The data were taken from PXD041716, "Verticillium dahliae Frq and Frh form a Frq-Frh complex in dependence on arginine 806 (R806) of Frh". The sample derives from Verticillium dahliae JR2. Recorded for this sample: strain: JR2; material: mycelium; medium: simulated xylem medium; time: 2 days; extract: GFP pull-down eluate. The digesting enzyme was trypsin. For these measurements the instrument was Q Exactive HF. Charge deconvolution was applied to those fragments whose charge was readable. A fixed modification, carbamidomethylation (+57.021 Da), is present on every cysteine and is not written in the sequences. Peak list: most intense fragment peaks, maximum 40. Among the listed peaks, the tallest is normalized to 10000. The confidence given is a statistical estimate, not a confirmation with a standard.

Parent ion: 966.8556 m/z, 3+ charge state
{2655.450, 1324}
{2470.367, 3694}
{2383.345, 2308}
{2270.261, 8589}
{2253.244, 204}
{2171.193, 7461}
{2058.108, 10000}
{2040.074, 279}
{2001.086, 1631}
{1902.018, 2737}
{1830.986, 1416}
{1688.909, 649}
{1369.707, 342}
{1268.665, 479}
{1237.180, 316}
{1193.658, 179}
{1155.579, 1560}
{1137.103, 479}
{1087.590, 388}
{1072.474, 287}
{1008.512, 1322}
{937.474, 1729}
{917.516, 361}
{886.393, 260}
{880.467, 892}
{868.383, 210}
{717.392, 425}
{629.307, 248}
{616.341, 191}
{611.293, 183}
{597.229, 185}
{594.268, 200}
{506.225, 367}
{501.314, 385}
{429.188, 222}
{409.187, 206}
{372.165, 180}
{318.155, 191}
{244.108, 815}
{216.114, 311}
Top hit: GWGQSIVIGVAAAGQEISTRPFQLVTGR
Conf.: 0.90
Elemental formula: C129H208N38O38
Precursor mass error: -2.1 ppm
Intensity explained: 80%
Backbone bonds with an ion: 11 of 27
Organism: Verticillium dahliae
Residues the ladder does not order: G1-W2, G3-Q4, G14-R20, P21-R28
Explained peaks: a2 216.114, b2 244.108, WGQ internal 372.165, b4 429.188, b6-H2O 611.293, b6 629.307, y8 917.516, y15 1688.909, y17 1830.986, y18 1902.018, y19 2001.086, y20 2058.108, y21 2171.193, y22-NH3 2253.244, y22 2270.261, y23 2383.345, y24 2470.367, y26 2655.450